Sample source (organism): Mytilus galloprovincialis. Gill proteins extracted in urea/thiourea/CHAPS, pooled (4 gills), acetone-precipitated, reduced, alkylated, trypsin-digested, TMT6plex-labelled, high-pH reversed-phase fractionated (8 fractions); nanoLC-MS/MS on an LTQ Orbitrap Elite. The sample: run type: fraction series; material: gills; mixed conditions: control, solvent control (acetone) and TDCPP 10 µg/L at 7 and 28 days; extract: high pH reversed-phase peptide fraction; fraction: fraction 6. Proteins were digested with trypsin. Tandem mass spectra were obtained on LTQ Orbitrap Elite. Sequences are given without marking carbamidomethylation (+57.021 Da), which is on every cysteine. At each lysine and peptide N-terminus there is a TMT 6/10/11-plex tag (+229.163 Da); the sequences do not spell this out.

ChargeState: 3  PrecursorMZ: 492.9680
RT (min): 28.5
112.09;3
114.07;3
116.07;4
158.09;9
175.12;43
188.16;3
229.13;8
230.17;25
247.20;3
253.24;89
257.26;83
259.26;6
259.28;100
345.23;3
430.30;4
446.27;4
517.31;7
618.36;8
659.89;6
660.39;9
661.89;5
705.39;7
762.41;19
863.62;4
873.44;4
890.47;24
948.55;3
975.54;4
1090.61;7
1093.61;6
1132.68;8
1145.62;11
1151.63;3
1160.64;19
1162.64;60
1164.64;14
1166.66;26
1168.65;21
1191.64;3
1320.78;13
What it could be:
#1 KQGSTATVAR	0.99
Elemental formula: C57[13C]8H115N17[15N]2O19; Theoretical neutral mass: 1475.8826 Da; Intensity explained: 26%; Backbone bonds with an ion: 8 of 9; Protein's organism: Mytilus galloprovincialis; Neutral mass: 1475.882 Da
Ion assignments: 175.12 = y1, 345.23 = y3, 446.27 = y4, 517.31 = y5, 618.36 = y6, 705.39 = y7, 762.41 = y8, 890.47 = y9, 1132.68 = b7, 158.09 = y1-NH3, 229.13 = y2-NH3, 873.44 = y9-NH3, 112.09 = immonium R-NH3, 230.17 = tag ion